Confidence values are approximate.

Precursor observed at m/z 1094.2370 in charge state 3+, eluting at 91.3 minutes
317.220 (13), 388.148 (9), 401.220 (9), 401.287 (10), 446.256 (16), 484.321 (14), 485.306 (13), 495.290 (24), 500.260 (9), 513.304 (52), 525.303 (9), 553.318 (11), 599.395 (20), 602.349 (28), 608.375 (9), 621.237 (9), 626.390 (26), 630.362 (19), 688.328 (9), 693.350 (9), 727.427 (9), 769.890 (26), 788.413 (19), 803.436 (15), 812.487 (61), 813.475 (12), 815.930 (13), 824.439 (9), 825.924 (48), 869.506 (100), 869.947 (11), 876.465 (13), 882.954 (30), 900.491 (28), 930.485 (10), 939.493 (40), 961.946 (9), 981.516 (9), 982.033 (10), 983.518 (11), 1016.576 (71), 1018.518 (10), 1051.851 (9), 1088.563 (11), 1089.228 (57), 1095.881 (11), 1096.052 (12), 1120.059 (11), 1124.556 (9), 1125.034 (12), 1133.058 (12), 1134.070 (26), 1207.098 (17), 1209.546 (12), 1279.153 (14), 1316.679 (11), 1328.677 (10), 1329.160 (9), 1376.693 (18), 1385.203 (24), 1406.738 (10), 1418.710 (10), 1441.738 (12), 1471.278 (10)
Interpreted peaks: 317.220 is y3 +GLK, 446.256 is y4 +E, 602.349 is y6 +GV, 812.487 is y8 +PI, 869.506 is y9 +G, 1016.576 is y10 +F, 1316.679 is y13 +DNA, 815.930 is y16++ +NLS, 513.304 is b5, 626.390 is b6 +I, 727.427 is b7 +T, 825.924 is b15++, 882.954 is b16++ +N, 939.493 is b17++ +L, 1133.058 is b21++, 693.350 is y14-H2O++, 495.290 is b5-H2O, 608.375 is b6-H2O, 824.439 is b8-H2O, 930.485 is b17-H2O++, 1124.556 is b21-NH3++, 485.306 is a5, 1088.563 is prec-NH3+++, 388.148 is int SDNA
Top candidate: LTQGLITN[Deamidated]GC[Carbamidomethyl]HIVEINLSDNAFGPIGVEGLK
Confidence: moderate
Next best: nothing close

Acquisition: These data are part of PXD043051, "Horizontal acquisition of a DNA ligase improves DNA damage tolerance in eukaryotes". The sample was obtained from Adineta vaga. The sample: material: whole animal soluble protein extract. The protein sample was treated with trypsin for digestion. For these measurements the instrument was timsTOF Pro.